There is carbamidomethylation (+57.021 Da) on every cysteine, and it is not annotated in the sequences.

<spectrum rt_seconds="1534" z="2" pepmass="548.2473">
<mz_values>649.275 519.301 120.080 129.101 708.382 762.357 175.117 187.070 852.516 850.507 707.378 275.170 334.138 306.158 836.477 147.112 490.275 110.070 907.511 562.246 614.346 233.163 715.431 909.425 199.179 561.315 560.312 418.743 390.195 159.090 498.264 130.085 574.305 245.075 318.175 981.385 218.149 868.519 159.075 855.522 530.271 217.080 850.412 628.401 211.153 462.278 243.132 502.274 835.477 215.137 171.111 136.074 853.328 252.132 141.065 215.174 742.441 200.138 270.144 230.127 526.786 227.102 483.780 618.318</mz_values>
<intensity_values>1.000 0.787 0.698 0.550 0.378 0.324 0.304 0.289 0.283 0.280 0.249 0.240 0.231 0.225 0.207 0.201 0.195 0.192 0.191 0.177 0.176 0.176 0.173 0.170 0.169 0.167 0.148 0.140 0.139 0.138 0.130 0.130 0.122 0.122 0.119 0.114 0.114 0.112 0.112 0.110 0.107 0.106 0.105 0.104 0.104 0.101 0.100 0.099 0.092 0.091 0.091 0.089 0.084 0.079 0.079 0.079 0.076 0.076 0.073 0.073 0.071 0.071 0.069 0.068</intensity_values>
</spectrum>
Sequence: GEFLSGDDGAK
Estimated confidence: 99%
Not ruled out: -
Mods: none
Theoretical neutral mass: 1094.4880 Da
Error: -7.3 ppm
Backbone bonds with an ion: 8 of 10
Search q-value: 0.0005
Organism: Flavobacterium johnsoniae
Annotated peaks: 120.080 (immonium F) | 129.101 (y1-H2O) | 130.085 (y1-NH3) | 147.112 (y1) | 159.075 (a2) | 187.070 (b2) | 200.138 (y2-H2O) | 218.149 (y2) | 275.170 (y3) | 334.138 (b3) | 390.195 (y4) | 562.246 (y6) | 649.275 (y7) | 762.357 (y8) | 909.425 (y9)

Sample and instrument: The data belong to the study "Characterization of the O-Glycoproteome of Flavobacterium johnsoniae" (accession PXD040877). Organism: Flavobacterium johnsoniae UW101. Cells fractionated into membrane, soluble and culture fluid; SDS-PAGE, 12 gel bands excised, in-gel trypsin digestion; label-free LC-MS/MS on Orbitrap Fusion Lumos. Sample details: strain: UW101; material: soluble fraction; extract: SDS-PAGE gel bands, trypsin digest. The proteins were cleaved with trypsin. Instrument for these spectra: Orbitrap Fusion Lumos.